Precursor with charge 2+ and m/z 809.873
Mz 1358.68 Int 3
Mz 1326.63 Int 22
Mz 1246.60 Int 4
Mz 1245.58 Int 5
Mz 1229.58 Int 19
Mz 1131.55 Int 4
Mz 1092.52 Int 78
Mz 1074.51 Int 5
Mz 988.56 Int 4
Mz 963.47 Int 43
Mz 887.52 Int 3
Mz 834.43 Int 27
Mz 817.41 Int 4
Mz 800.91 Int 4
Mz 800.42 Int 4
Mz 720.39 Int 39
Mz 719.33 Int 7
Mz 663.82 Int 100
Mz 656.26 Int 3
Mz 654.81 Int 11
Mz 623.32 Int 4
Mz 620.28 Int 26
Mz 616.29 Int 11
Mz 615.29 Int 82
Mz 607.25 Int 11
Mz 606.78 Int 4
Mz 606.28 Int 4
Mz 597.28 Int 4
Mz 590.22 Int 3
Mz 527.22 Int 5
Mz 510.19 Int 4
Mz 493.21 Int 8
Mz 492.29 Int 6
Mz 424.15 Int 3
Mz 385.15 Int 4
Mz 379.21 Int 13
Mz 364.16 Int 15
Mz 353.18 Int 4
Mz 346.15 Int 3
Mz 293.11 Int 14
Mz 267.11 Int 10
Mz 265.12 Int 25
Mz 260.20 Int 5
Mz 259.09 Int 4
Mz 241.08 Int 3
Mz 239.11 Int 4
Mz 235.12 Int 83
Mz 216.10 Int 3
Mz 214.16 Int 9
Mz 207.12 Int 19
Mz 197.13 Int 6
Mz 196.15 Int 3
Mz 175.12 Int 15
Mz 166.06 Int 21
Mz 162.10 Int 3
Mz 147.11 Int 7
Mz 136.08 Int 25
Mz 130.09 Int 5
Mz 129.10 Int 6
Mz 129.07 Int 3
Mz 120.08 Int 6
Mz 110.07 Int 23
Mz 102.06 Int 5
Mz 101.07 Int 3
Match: YEPHEENPMLGFR (near certain)
Molecular formula: C72H103N19O22S; Theoretical neutral mass: 1617.7246 Da; Intensity explained: 82%; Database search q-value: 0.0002
Ions assigned: 102.06 imm. E, 110.07 imm. H, 120.08 imm. F, 136.08 imm. Y, 175.12 y1, 207.12 int. PH-CO, 235.12 int. PH, 239.11 int. HE-CO, 241.08 int. EE-H2O, 259.09 int. EE, 265.12 a2, 267.11 int. HE, 293.11 b2, 346.15 int. EPH-H2O, 364.16 int. EPH, 379.21 y3, 492.29 y4, 493.21 int. EPHE, 510.19 int. HEEN, 527.22 b4, 606.28 y10-H2O++, 606.78 y10-NH3++, 607.25 int. PHEEN, 615.29 y10++, 654.81 y11-H2O++, 656.26 b5, 663.82 y11++, 719.33 y12-H2O++, 720.39 y6, 817.41 y7-NH3, 834.43 y7, 963.47 y8, 1074.51 y9-H2O, 1092.52 y9, 1229.58 y10, 1326.63 y11

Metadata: For digestion, trypsin was used. MS/MS acquired on Q Exactive.